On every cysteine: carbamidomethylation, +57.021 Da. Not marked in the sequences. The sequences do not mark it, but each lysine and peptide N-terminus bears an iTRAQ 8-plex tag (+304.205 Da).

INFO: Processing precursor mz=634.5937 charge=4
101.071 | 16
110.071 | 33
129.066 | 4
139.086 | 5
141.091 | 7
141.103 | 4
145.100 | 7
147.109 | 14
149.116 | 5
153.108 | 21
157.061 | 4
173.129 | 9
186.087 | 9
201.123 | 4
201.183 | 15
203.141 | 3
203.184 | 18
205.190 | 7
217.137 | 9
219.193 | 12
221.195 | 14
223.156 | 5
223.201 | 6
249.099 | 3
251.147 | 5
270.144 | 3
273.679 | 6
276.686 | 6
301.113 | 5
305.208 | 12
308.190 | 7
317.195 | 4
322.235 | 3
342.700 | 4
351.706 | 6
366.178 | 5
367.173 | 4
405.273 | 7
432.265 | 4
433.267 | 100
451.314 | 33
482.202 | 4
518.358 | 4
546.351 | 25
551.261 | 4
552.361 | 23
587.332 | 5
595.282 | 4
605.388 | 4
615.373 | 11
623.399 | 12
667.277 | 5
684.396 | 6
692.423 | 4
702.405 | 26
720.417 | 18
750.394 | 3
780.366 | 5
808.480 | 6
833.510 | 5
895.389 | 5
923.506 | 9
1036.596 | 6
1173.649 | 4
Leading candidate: QISSLGQDTQHLDGQATK (0.99)
Modifications: only the fixed ones
Formula: C93[13C]14H179N31[15N]2O37
Monoisotopic mass: 2534.3550 Da
Mass error: -3.7 ppm
Share of listed intensity explained: 62%
Cleavages seen: 11 of 17
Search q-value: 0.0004
Observed mass: 2534.346 Da
Assignments:
y1	451.314
y2	552.361
y2^2	276.686
y3	623.399
y5	808.480
y6	923.506
y7	1036.596
y8	1173.649
y8^2	587.332
b1	433.267
b2	546.351
b4	720.417
b5	833.510
b11^2	750.394
b3-H2O	615.373
b4-H2O	702.405
a1	405.273
a2	518.358
a3	605.388
a4	692.423
int. IS-CO	173.129
int. GQ	186.087
int. IS	201.123
int. HL-CO	223.156
int. HL	251.147
int. GQD	301.113
int. HLD	366.178
int. TQH	367.173
immonium Q	101.071
immonium H	110.071

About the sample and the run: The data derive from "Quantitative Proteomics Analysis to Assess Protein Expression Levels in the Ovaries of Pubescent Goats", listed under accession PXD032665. Biological source: Capra hircus. Experimental condition: strain: Anhui white goat; material: ovary; itraq mix: prepubertal and pubertal ovaries. Proteins were proteolysed with trypsin. Acquisition was done on Q Exactive HF.